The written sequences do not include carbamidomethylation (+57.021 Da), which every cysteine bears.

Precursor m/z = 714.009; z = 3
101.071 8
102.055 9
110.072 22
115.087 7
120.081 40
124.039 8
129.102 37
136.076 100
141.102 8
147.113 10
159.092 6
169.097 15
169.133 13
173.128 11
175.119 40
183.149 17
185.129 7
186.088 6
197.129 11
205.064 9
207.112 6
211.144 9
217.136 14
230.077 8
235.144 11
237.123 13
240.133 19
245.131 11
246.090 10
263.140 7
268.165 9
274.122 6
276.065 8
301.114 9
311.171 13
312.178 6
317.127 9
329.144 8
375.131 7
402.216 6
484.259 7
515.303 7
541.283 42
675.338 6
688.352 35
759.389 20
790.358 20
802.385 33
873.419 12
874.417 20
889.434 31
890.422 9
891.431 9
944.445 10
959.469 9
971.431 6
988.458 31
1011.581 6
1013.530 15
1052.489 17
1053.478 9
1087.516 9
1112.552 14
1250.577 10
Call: KMAALCDVYVNDAFGTAHR selected as M+1, 99%
Formula: C92H143N27O28S2
Calculated monoisotopic mass: 2138.0037 Da
Share of listed intensity explained: 54%
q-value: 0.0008
Observed mass: 2139.005 Da (M+1 peak)
Annotated peaks: 136.076 imm(Y), 541.283 y5, 175.119 y1, 120.081 imm(F), 688.352 y6, 988.458 y9, 889.434 b8, 110.072 imm(H), 759.389 y7, 874.417 y8, 790.358 b7, 1052.489 b9, 235.144 internal VY-28, 301.114 internal NDA, 276.065 internal CD, 230.077 internal ND, 329.144 internal VND, 484.259 y4, 185.129 internal AL, 263.140 internal VY, 375.131 internal CDV, 515.303 b5, 971.431 y9-17, 312.178 y2, 274.122 internal LC, 402.216 b4

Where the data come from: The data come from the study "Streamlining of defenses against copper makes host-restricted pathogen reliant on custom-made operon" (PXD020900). The sample was prepared from Bordetella bronchiseptica. Proteolytic enzyme: trypsin. The mass spectrometer was Q Exactive.